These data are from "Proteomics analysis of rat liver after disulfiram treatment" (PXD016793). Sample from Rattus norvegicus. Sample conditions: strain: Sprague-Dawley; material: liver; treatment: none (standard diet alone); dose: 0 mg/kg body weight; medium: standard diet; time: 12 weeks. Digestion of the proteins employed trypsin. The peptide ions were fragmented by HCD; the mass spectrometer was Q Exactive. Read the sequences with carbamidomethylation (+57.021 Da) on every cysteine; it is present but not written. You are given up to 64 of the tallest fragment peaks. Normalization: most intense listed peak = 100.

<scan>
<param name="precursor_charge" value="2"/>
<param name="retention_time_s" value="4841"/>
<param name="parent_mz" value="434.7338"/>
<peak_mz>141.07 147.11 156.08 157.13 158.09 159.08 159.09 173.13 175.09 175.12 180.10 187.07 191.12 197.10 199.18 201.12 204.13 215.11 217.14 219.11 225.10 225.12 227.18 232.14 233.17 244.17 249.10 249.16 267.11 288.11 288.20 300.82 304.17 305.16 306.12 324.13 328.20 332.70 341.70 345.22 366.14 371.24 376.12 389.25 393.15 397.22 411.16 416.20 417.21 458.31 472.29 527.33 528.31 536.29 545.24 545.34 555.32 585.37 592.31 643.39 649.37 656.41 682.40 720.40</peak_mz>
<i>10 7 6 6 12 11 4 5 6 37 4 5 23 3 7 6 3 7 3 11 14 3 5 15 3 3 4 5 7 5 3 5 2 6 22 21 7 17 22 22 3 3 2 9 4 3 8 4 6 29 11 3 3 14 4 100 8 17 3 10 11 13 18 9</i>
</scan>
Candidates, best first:
  GEHSIIGR [near certain, 99%]
Modifications: none
Error: -3.7 ppm
Intensity explained: 63%
Cleavages seen: 6 of 7
Observed mass: 867.453 Da
Stretches of unproven order: G1-E2
What each peak is:
* 545.34 = y5
* 175.12 = y1
* 458.31 = y4
* 345.22 = y3
* 306.12 = b3-H2O
* 341.70 = y6++
* 324.13 = b3
* 682.40 = y6
* 332.70 = y6-H2O++
* 232.14 = y2
* 225.10 = int HS
* 158.09 = y1-NH3
* 159.08 = a2
* 411.16 = b4
* 267.11 = int EH
* 199.18 = int II-CO
* 328.20 = y3-NH3
* 215.11 = y2-NH3
* 201.12 = int SI
* 187.07 = b2
* 173.13 = int SI-CO
* 227.18 = int II
* 249.10 = int EH-H2O
* 393.15 = b4-H2O
* 397.22 = y7-H2O++
* 527.33 = y5-H2O
* 528.31 = y5-NH3
* 197.10 = int HS-CO